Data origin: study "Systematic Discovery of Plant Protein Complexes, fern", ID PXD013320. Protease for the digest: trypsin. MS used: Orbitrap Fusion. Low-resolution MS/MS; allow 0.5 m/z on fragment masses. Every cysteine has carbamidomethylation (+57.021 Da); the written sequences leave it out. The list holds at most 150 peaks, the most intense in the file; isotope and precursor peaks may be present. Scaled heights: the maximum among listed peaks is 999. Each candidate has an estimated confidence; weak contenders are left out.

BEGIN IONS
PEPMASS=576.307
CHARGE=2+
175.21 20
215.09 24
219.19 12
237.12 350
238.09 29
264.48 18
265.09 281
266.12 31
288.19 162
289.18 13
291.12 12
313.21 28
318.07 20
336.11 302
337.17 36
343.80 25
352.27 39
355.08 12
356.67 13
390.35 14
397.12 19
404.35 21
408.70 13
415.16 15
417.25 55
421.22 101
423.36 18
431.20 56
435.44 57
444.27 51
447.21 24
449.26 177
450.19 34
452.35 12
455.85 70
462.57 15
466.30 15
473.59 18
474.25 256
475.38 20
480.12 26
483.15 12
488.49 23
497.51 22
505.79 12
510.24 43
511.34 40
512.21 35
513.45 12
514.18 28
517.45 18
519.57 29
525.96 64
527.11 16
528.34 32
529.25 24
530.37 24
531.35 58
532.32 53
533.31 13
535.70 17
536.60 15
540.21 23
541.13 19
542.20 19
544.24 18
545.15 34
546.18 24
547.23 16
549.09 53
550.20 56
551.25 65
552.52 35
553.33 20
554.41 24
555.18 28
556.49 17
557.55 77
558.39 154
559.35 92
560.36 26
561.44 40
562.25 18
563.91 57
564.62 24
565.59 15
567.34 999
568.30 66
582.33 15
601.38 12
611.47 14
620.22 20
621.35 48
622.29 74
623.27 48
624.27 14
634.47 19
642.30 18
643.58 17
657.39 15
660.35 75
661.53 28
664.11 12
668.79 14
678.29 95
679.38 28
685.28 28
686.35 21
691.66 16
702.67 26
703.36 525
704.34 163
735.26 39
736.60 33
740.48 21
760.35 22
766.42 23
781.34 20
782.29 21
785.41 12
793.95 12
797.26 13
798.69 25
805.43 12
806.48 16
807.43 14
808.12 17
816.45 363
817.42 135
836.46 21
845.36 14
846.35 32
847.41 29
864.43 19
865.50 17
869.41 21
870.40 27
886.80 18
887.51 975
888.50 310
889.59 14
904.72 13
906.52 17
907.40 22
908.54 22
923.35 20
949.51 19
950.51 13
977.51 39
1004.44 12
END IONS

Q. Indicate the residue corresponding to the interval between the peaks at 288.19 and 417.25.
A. The spacing comes out at 129.06. That corresponds to glutamate (E), residue mass 129.04.

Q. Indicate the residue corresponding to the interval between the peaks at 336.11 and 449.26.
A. Peak-to-peak difference 113.15; matches leucine or isoleucine (L/I), residue mass 113.08.

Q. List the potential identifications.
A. TYALQTGELR (99%)

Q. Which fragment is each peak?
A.
  237.12 a2
  265.09 b2
  288.19 y2
  336.11 b3
  417.25 y3
  421.22 a4
  431.20 b4-H2O
  449.26 b4
  450.19 b4 M+1
  474.25 y4
  475.38 y4 M+1
  567.34 p-H2O^2+
  660.35 b6-H2O
  661.53 b6-H2O M+1
  678.29 b6
  679.38 b6 M+1
  703.36 y6
  704.34 y6 M+1
  735.26 b7
  816.45 y7
  817.42 y7 M+1
  846.35 b8-H2O
  887.51 y8
  888.50 y8 M+1
  977.51 b9

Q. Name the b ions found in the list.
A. b2, b3, b4, b6, b7 and b9.

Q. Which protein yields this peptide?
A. Phosphoglycerate mutase (KP509_33G030600, A0A8T2QPC8), residues 219 to 228.

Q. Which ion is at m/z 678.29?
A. The signal at m/z 678.29 corresponds to b6, namely the first 6 residues (TYALQT), charge 1+.